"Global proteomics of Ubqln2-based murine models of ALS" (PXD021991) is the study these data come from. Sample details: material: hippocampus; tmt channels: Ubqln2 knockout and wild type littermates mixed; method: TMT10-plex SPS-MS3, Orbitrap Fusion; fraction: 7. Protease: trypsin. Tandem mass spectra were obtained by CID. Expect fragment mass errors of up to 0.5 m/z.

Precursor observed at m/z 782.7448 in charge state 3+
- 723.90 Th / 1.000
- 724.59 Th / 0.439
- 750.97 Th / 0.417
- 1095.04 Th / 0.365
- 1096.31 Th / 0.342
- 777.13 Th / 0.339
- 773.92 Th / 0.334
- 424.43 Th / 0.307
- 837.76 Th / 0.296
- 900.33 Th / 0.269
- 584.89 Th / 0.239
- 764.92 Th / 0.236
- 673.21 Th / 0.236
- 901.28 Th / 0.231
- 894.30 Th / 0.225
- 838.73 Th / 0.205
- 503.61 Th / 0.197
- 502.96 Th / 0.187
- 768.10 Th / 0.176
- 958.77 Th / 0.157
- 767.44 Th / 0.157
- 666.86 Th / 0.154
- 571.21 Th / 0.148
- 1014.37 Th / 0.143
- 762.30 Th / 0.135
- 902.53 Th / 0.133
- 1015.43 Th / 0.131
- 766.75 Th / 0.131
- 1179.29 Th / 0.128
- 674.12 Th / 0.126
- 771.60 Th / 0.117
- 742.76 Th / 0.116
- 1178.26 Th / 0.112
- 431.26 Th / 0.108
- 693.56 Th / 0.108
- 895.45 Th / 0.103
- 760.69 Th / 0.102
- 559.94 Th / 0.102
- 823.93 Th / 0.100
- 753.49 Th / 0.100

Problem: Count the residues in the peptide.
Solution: Length: 15 residues.

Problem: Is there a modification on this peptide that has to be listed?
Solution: Yes, it carries a TMT 6/10/11-plex tag on the N-terminus and a TMT 6/10/11-plex tag on K1.

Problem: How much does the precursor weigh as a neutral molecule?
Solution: By the relation M = (m/z − 1.00728) × 3, M is 2345.213 Da.

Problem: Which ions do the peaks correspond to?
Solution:
* 431.26 = y3
* 673.21 = y5
* 424.43 = b3^2
* 503.61 = b5^2
* 584.89 = b6^2
* 666.86 = b7^2
* 723.90 = b8^2
* 837.76 = b10^2
* 894.30 = b11^2
* 958.77 = b12^2
* 777.13 = precursor-H2O^3
* 674.12 = y5+i

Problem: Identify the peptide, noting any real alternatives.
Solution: [TMT6plex]-K[TMT6plex]MEASYYDNIIEQQR - 99%

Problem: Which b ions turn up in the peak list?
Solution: b3, b5, b6, b7, b8, b10, b11 and b12.